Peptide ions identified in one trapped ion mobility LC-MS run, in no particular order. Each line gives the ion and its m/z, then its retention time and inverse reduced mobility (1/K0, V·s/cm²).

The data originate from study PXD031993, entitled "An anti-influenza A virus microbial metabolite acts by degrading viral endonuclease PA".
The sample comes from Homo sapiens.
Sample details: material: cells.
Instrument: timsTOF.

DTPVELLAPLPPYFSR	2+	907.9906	84.1	1.120
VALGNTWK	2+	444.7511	26.9	0.800
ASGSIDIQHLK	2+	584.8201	23.0	0.956
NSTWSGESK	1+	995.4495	8.2	1.235
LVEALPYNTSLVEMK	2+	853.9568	62.6	1.112
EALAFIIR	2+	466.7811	58.2	0.832
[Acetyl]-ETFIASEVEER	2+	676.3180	44.0	0.963
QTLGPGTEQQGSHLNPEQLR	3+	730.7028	28.9	0.931
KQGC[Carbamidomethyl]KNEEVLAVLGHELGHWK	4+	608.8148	51.5	0.866
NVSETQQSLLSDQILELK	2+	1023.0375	67.8	1.202
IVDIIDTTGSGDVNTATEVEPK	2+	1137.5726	52.2	1.275
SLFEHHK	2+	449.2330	7.6	0.797
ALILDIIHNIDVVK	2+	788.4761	82.4	1.113
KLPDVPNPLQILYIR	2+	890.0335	82.0	1.134
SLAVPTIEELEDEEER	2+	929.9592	66.3	1.127
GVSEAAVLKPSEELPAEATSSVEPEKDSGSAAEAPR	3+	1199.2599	43.9	1.227
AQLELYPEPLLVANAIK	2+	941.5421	81.1	1.215
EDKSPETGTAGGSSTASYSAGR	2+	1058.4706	8.9	1.168
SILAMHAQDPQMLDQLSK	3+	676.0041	52.5	0.881
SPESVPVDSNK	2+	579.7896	23.2	0.941
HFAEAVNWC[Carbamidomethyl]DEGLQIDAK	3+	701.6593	51.8	0.884
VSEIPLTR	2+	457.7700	27.9	0.815
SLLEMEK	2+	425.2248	29.6	0.795
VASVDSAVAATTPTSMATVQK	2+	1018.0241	40.6	1.189